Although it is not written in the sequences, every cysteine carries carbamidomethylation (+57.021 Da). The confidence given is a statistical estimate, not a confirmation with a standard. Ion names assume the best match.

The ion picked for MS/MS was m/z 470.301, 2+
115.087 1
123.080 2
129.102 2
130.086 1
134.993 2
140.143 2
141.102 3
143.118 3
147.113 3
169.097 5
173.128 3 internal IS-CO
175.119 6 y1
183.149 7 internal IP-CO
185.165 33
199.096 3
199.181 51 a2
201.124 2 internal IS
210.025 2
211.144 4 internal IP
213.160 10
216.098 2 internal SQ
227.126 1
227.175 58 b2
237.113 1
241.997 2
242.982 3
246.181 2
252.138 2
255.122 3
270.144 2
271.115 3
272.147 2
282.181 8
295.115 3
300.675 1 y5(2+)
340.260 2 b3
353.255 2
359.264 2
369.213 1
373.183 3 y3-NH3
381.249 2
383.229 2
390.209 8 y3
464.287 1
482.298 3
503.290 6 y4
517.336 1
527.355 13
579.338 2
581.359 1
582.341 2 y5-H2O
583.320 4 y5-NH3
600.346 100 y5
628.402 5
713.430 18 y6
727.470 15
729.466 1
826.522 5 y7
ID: ILIPISQR
Certainty: firm, 99%
Alternative assignments: -
PTMs: none; Cleavages seen: 6 of 7; Precursor neutral mass: 938.587 Da; Order not fixed by the main ion series: S6-Q7

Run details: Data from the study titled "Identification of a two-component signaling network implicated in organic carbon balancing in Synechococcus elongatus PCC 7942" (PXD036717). In terms of species, the sample is from Synechococcus elongatus PCC 7942 = FACHB-805. The sample: strain: PCC 7942; material: cells; genotype: sucrose export strain (CscB-SPS); extract: streptavidin-enriched biotinylated proteins; comparison: ManS-APEX2 bait versus parent strain without fusion. Proteolysis: trypsin. Instrument for these spectra: Q Exactive. Charge deconvolution was applied to those fragments whose charge was readable.